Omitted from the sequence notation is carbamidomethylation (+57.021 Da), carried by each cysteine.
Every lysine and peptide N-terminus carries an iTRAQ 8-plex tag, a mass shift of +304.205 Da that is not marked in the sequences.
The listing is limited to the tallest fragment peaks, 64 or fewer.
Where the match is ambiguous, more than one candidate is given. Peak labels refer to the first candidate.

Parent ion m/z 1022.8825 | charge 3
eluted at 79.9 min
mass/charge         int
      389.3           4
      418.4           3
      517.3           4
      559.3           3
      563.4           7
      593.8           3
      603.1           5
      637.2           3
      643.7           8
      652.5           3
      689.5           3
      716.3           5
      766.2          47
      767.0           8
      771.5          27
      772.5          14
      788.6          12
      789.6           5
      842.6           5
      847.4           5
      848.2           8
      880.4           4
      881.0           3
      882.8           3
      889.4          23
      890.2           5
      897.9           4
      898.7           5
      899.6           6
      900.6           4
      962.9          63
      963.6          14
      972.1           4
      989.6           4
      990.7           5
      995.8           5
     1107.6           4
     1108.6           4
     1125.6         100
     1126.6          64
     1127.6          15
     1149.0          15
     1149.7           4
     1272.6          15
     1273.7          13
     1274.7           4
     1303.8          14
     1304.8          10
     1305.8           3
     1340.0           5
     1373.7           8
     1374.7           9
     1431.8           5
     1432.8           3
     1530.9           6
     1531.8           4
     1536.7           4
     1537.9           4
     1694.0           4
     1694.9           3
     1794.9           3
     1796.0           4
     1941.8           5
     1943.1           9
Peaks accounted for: {"389.3": "y3 +LTR", "559.3": "y5 +GI", "771.5": "y7 +PD", "842.6": "y8 +A", "899.6": "y9 +G", "1125.6": "y11 +PE", "563.4": "y11(2+)", "1272.6": "y12 +F", "1373.7": "y13 +T", "1536.7": "y14 +Y", "418.4": "b1 +L", "517.3": "b2 +V", "689.5": "b4 +TA", "788.6": "b5 +V", "989.6": "b7 +SN", "1303.8": "b10 +NTV", "1431.8": "b11 +Q", "1530.9": "b12 +V", "766.2": "b12(2+)", "1694.0": "b13 +Y", "847.4": "b13(2+)", "1794.9": "b14 +T", "897.9": "b14(2+)", "1149.0": "b19(2+)", "1107.6": "y11-18", "962.9": "b15-18(2+)", "889.4": "b14-18(2+) or b14-17(2+)", "772.5": "y7 M+1", "789.6": "b5 M+1", "900.6": "y9 M+1", "1126.6": "y11 M+1", "1273.7": "y12 M+1", "1304.8": "b10 M+1", "1432.8": "b11 M+1", "1531.8": "b12 M+1", "1537.9": "y14 M+1", "1694.9": "b13 M+1", "1796.0": "b14 M+1"}
Ranked matches:
1) LVTAVSNNTVQVYTFPEGAPDGILTR	99%
Mods: only the fixed ones; Elemental formula: C130[13C]7H220N35[15N]O43; Calculated monoisotopic mass: 3065.6340 Da; Bond coverage: 16 of 25; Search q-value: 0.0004; Observed mass: 3065.626 Da; Residues whose order the peaks leave open: T3-A4, S6-N7, N8-V10, P16-E17, P20-D21, G22-I23, L24-R26

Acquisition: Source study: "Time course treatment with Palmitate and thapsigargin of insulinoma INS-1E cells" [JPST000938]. Biological source: Rattus rattus. Sample details: material: INS-1E insulinoma cells; strain: INS-1E. enzyme=trypsin. The measurements used LTQ Orbitrap Velos as the mass spectrometer and CID for fragmentation. Fragment masses are of low resolution, good to about 0.5 m/z.